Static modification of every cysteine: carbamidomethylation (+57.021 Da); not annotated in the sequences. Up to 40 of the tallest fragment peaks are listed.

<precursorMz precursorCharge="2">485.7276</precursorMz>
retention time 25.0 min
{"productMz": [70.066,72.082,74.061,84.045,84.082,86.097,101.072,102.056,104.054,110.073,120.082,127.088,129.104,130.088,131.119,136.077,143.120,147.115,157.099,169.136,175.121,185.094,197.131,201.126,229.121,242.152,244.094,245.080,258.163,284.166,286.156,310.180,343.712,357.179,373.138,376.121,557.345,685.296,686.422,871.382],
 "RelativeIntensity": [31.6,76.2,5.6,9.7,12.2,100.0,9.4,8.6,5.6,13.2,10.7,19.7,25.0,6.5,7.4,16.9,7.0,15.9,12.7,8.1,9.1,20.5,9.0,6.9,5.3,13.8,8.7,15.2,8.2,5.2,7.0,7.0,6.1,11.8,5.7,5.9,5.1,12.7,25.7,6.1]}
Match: VWMDEYK
How sure: 60%
Alternatives: none in contention
Fragment matches: 72.08 immonium V | 84.05 immonium E-18 | 84.08 immonium K-17 | 102.06 immonium E | 104.05 immonium M | 129.10 y1-18 | 130.09 y1-17 | 136.08 immonium Y | 147.12 y1 | 258.16 a2 | 286.16 b2 | 310.18 y2 | 376.12 MDE internal | 685.30 y5 | 871.38 y6

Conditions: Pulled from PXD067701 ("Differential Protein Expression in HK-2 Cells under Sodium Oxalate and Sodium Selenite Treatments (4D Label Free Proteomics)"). The sample is from Homo sapiens. Sample conditions: strain: HK-2; material: cells. Proteolysis: trypsin. Run on Q Exactive, fragmented with HCD.